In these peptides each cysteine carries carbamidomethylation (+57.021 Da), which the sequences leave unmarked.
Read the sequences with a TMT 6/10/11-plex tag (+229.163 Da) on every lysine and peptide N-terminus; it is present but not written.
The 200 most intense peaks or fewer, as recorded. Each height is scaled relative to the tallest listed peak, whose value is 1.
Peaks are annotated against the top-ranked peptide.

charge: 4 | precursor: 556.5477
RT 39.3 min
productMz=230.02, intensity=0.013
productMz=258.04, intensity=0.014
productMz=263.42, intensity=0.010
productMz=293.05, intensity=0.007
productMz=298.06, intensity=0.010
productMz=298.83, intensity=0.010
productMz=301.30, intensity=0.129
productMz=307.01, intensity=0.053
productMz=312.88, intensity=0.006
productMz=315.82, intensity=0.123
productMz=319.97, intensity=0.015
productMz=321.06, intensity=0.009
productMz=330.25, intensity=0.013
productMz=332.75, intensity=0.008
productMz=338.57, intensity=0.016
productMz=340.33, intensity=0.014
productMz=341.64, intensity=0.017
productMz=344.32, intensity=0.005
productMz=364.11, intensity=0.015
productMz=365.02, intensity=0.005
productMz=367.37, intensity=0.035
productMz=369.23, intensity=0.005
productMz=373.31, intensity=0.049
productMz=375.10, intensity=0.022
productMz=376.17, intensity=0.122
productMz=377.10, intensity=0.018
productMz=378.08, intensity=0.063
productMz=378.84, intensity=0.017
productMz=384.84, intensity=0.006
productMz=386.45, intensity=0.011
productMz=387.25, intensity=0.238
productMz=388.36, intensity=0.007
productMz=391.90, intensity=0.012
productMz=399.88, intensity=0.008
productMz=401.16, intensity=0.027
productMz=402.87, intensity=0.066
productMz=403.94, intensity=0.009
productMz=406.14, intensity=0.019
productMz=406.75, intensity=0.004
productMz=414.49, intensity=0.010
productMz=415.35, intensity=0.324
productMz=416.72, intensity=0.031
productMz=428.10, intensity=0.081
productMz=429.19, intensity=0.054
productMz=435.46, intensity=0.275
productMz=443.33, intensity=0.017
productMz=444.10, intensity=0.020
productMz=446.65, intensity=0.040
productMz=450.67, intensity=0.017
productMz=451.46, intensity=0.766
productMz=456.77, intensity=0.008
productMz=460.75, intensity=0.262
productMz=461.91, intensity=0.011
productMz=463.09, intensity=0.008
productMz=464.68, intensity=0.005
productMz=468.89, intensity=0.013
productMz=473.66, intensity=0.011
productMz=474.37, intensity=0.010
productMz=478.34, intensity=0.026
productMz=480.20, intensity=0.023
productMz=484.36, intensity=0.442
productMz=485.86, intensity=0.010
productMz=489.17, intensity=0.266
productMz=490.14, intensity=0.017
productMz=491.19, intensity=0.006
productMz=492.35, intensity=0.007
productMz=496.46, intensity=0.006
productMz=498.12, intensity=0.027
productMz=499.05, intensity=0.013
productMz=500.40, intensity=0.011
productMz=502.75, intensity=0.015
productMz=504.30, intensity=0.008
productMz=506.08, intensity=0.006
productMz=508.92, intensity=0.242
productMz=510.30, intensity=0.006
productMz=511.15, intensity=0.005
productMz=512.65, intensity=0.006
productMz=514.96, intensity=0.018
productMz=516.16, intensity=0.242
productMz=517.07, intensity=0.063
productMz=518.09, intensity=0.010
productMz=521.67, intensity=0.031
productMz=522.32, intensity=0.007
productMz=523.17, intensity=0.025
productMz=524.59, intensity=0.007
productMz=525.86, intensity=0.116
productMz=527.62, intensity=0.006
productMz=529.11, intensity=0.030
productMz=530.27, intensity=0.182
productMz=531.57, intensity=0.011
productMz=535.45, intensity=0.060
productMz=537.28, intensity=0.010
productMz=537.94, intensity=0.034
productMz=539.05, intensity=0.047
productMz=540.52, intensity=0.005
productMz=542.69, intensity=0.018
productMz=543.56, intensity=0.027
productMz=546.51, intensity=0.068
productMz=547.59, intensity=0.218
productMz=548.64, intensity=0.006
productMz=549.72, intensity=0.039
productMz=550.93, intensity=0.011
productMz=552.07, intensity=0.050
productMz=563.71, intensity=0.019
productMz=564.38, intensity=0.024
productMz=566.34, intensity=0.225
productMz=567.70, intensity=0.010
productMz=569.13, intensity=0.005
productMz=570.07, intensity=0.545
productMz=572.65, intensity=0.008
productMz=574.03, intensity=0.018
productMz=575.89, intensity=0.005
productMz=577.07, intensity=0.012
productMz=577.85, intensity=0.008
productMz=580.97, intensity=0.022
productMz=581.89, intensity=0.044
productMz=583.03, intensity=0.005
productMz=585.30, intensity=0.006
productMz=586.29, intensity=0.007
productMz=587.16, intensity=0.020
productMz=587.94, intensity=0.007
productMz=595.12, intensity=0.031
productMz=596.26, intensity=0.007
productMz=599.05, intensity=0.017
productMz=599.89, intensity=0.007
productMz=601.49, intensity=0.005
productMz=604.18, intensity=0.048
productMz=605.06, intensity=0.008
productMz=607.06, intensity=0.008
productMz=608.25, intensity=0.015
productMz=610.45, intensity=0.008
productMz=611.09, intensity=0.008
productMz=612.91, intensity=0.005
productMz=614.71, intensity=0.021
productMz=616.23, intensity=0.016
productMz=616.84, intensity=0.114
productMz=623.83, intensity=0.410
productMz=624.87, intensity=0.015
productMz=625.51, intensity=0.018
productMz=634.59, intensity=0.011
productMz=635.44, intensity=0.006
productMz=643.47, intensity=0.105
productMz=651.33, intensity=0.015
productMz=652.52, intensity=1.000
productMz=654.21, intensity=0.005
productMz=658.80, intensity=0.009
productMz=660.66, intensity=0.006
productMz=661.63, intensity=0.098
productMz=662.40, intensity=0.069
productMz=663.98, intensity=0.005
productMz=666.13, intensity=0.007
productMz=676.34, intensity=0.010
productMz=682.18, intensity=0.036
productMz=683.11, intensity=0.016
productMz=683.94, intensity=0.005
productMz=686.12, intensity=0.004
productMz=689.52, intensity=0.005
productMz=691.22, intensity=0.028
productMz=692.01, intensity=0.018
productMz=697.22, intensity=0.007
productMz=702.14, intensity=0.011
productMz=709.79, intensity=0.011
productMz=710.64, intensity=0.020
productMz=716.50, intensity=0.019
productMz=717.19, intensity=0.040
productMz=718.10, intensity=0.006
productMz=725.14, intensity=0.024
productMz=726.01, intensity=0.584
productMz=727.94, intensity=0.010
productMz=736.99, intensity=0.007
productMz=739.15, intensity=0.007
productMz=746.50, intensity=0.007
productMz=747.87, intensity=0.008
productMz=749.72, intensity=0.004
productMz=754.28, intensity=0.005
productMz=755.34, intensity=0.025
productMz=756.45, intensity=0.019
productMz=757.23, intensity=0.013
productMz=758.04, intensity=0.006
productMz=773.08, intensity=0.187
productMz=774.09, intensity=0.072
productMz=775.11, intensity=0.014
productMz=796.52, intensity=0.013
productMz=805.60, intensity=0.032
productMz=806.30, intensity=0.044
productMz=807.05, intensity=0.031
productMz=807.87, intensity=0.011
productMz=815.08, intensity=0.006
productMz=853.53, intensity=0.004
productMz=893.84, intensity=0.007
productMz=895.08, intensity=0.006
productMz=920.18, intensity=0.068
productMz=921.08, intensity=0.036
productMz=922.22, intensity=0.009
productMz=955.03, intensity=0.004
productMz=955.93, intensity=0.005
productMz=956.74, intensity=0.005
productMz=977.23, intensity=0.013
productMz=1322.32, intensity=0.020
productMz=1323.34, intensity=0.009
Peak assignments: [(376.17, "y1 +K"), (367.37, "y2^2 +K"), (402.87, "y3^2 +A"), (451.46, "y4^2 +P"), (508.92, "y5^2 +D"), (566.34, "y6^2 +D"), (623.83, "y7^2 +D"), (652.52, "y8^2 +G"), (435.46, "y8^3"), (726.01, "y9^2 +F"), (484.36, "y9^3"), (570.07, "y11^3 +PC"), (301.30, "b1 +A"), (516.16, "b3 +QS"), (773.08, "b5 +PC"), (387.25, "b5^2"), (460.75, "b6^2 +F"), (489.17, "b7^2 +G"), (604.18, "b9^2 +DD"), (1322.32, "b10 +D"), (661.63, "b10^2"), (643.47, "y8-H2O^2"), (498.12, "b3-H2O"), (755.34, "b5-H2O"), (401.16, "a2"), (377.10, "y1 13C"), (517.07, "b3 13C"), (774.09, "b5 13C"), (1323.34, "b10 13C")]
Possible peptides:
1. AQSPCFGDDDPAKK (very strong)
PTMs: only the fixed ones; Error: +0.3 ppm; Explained intensity: 63%; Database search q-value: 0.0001; Protein: Secernin-1 (Scrn1, Q9CZC8); Protein's organism: Mus musculus

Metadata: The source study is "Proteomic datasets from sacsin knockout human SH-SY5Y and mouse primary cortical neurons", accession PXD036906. Sample source (organism): Mus musculus. Cleaved with trypsin. Frag. method: CID. MS2 resolution: low (0.5 m/z tolerance).